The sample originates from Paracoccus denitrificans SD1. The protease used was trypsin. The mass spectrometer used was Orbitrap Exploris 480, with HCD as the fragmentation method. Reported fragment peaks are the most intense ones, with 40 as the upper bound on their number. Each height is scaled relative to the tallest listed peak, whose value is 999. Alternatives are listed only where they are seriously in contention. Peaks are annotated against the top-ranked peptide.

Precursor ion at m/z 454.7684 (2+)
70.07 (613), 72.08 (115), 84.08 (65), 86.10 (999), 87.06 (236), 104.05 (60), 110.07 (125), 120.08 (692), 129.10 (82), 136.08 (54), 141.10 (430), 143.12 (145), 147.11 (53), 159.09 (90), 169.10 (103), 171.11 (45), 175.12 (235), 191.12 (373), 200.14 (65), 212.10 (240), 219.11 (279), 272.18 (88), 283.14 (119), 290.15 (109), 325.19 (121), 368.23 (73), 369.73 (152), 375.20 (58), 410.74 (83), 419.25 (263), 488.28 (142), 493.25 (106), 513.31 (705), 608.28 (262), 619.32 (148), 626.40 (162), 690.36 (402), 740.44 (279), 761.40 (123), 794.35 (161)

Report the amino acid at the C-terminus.
That is arginine (R).

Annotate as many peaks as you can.
ion	m/z
y1 +R	175.12
y4 +PQL	513.31
y5 +L	626.40
y6 +N	740.44
y7(2+) +P	419.25
b2 +AP	169.10
b3 +N	283.14
y7-NH3(2+)	410.74
a2	141.10
int. PN	212.10
int. PNL	325.19
immonium P	70.07
immonium L/I	86.10
immonium N	87.06

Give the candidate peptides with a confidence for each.
1. APNLPQLR 0.99
Likely co-fragmented peptide: FAAMLAER, 2+, precursor 454.74. Ions: b2 219.11, b3 290.15, y3 375.20, y4 488.28, y5 619.32, y6 690.36, y7 761.40